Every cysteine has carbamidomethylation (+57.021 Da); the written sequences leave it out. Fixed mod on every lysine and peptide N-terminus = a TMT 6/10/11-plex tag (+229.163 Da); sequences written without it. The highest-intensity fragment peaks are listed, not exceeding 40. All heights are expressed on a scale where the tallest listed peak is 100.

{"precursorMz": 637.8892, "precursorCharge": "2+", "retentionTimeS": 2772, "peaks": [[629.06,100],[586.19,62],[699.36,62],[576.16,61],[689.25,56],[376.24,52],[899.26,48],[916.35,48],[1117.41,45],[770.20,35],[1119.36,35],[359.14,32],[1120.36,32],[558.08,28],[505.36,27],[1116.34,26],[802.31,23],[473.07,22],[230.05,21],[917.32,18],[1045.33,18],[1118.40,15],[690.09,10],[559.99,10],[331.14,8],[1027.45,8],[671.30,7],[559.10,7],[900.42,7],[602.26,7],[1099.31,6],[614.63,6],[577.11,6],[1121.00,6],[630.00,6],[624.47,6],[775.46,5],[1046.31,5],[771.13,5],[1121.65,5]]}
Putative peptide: ENLLAEK (prob. 0.95)
Mods: only the fixed ones; Theoretical neutral mass: 1273.7647 Da; Mass error: -0.7 ppm; Backbone bonds with an ion: 6 of 6; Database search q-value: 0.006; Organism: Mus musculus
Fragment annotation: a1 = 331.14; b1 = 359.14; y1 = 376.24; b2 = 473.07; y2 = 505.36; a3 or y3-H2O = 558.08; y3 = 576.16; y3 iso1 = 577.11; b3 = 586.19; precursor-H2O²⁺ = 629.06; y4 = 689.25; y4 iso1 = 690.09; b4 = 699.36; b5 = 770.20; b5 iso1 = 771.13; y5 = 802.31; b6 = 899.26; b6 iso1 = 900.42; y6 = 916.35; y6 iso1 = 917.32

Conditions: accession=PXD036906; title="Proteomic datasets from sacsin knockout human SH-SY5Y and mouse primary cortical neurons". Sampled organism(s): Mus musculus. enzyme=trypsin. The peptide ions were fragmented by CID. The fragment scans are low resolution (about ±0.5 m/z).